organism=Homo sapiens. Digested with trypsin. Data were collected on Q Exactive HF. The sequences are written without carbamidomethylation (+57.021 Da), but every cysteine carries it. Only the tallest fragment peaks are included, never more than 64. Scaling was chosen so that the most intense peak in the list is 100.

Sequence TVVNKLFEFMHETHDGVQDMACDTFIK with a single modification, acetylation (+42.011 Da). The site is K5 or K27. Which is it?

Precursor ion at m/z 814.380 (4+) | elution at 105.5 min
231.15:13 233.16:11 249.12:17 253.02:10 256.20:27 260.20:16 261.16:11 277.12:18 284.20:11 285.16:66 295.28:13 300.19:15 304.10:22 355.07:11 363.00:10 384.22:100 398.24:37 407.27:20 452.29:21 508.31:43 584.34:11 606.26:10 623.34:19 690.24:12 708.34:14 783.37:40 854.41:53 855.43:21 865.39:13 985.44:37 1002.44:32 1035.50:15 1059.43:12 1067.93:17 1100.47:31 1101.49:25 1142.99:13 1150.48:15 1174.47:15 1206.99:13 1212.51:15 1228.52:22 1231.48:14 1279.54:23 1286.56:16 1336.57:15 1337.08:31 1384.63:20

It sits on K5: TVVNK[+42.0106]LFEFMHETHDGVQDMACDTFIK. y4+ at 508.31, y6+ at 783.37 and y7+ at 854.41 can be matched with the modification on K5, but not with it on K27.

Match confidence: 98%
Identified fragments: y2+ = 260.20, int GVQ = 285.16, b3+ = 300.19, int VNK[+42.0106] = 384.22, int NK[+42.0106]L = 398.24, y3+ = 407.27, y4+ = 508.31, b5+ = 584.34, y10-NH3++ = 606.26, y5+ = 623.34, y6+ = 783.37, y7+ = 854.41, y8+ = 985.44, y17++ = 1002.44, y18-NH3++ = 1059.43, y18++ = 1067.93, y9+ = 1100.47, y10+ = 1228.52, y21++ = 1279.54, y12+ = 1384.63